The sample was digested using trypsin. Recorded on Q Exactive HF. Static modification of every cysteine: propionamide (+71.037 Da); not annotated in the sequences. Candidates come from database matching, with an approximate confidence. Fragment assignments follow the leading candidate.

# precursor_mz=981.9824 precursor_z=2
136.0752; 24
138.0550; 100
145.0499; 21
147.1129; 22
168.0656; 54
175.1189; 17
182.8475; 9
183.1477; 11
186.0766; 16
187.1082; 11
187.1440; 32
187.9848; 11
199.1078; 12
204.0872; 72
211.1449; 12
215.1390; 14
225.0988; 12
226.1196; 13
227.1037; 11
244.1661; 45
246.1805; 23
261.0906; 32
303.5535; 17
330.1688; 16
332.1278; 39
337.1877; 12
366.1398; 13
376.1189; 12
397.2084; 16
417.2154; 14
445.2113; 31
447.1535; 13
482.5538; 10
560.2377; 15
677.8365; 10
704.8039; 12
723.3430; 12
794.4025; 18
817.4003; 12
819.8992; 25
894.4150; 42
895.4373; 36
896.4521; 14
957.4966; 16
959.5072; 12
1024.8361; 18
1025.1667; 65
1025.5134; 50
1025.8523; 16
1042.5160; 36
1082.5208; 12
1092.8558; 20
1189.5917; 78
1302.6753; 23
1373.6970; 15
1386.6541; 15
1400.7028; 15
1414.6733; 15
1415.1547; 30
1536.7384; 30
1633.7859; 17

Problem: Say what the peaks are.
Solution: y1 at 147.11; a2 at 187.14; b2 at 215.14; y2 at 244.17; b3 at 330.17; int. PM(diox)A at 332.13; int. DPM(diox) at 376.12; int. PM(diox)AI at 445.21; int. DPM(diox)A at 447.15; y8 at 794.40; y15++ at 817.40; y10 at 1042.52; y11 at 1189.59; y12 at 1302.68; y13 at 1373.70; a13 at 1386.65; b13 at 1414.67; y14 at 1536.74; y15 at 1633.79

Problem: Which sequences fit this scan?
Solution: TLDPM(diox)AIFFTSGTTGFPK
Estimated confidence: 90%

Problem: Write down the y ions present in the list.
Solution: y1, y2, y8, y10, y11, y12, y13, y14 and y15.

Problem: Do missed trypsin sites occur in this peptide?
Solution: No.

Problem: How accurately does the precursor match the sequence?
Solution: Compared with the calculated m/z (981.9795), the error amounts to +2.9 ppm.

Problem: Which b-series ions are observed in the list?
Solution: b2, b3 and b13.